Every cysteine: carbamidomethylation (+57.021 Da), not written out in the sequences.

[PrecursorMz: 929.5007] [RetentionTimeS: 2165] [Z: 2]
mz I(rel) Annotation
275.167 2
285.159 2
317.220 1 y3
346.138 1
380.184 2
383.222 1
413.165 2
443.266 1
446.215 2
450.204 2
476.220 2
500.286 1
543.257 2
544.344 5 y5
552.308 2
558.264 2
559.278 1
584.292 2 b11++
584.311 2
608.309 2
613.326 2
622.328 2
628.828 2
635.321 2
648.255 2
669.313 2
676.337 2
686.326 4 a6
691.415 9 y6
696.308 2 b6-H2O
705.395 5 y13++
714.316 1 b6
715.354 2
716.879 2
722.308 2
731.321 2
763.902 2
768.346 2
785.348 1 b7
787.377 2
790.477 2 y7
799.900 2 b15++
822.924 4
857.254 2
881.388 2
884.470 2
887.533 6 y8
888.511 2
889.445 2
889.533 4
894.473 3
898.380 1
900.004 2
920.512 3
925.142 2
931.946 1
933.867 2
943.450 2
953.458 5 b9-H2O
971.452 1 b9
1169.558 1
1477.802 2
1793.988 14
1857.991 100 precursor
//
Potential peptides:
* TLSM[Oxidation]HQASVPVFVQGLK, secure
Modified residues: oxidation on M4
Formula: C83H136N22O24S
Precursor mass error: +2.7 ppm
Cleavages seen: 9 of 16
From protein: DUF1993 domain-containing protein (CCNA_03769, A0A0H3CD32)
Organism: Caulobacter vibrioides
Observed mass: 1856.987 Da

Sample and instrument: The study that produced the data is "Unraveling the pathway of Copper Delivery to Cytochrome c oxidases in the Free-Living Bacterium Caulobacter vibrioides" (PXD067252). The sample derives from Caulobacter vibrioides NA1000. The sample: strain: NA1000; material: whole cells. enzyme=trypsin. Instrument = timsTOF Pro.